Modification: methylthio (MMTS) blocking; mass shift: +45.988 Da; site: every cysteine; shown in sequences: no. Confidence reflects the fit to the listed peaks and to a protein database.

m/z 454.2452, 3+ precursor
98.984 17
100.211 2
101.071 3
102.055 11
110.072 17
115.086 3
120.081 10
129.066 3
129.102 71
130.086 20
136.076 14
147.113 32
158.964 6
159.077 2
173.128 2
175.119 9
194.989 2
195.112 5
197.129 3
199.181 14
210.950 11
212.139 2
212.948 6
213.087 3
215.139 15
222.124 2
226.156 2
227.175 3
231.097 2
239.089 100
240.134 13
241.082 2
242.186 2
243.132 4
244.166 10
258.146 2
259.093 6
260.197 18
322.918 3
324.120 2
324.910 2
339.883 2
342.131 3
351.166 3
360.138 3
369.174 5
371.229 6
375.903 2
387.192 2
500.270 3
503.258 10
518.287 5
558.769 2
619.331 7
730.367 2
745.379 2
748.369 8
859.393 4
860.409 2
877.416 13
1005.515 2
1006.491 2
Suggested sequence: ILEKEETEELK
Match confidence: almost certain, 99%
Modifications: none
Molecular formula: C59H101N13O23
Calculated mass: 1359.7133 Da
Error: +0.3 ppm
Intensity explained: 44%
Bonds covered: 8 of 10
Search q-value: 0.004
From protein: X-ray repair cross-complementing protein 6 (XRCC6, P12956)
Location: 328-338
Cleavage: one end was not made by the enzyme
Fragment annotation: 129.102 y1-H2O, 147.113 y1, 130.086 y1-NH3, 260.197 y2, 199.181 a2, 877.416 y7, 102.055 Imm-E, 503.258 y8^2, 748.369 y6, 619.331 y5, 371.229 y3-H2O, 518.287 y4, 859.393 y7-H2O, 227.175 b2, 360.138 EET internal, 500.270 y4-H2O, 342.131 EET-H2O internal, 730.367 y6-H2O, 558.769 y9-H2O^2, 1005.515 y8, 242.186 y2-H2O

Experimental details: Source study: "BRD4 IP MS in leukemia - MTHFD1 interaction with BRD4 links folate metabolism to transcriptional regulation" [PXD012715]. Organism: Homo sapiens. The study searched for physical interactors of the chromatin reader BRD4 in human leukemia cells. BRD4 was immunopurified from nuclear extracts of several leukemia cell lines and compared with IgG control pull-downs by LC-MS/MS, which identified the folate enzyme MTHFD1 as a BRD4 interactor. The sample was digested using trypsin. Mass spectrometer: Q Exactive. Fragmentation method: HCD.